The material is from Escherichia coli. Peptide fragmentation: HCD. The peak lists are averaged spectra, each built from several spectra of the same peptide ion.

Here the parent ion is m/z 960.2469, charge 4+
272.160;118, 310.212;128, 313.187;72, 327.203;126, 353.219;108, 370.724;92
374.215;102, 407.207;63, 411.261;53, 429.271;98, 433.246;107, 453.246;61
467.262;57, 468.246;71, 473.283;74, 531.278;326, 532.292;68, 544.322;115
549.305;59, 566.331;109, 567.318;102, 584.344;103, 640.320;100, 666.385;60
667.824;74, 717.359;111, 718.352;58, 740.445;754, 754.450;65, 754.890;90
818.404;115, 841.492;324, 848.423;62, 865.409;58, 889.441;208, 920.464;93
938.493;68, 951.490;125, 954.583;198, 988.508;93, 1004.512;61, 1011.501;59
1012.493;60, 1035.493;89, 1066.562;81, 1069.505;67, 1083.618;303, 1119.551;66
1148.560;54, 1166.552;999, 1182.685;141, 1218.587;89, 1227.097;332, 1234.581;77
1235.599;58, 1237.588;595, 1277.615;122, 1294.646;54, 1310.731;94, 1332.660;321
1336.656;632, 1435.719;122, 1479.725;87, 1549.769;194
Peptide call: GYIVVDKYQNTNIEGIYAVGDNTGAVELTPVAVAAGR
Certainty: fairly high
Molecular formula: C170H269N45O56
Theoretical neutral mass: 3836.9585 Da
Intensity explained: 30%
Bond coverage: 13 of 36
Protein match: Glutathione reductase (gor, P06715)
Protein positions: 283-319
Taxon: Escherichia coli
Order taken from the database: G1-V4, V5-Y8, N10-I13, E14-T23, G24-A25, P30-V31, A34-R37
Identified fragments: 374.215 y4, 473.283 y5, 544.322 y6, 740.445 y8, 370.724 y8^2+, 841.492 y9, 954.583 y10, 1083.618 y11, 1182.685 y12, 1310.731 y14, 433.246 b4, 938.493 b8, 1066.562 b9, 754.890 b13^2+, 1549.769 b29^2+, 1148.560 b21-NH3^2+, 313.187 int(AVAA), 411.261 int(LTPV)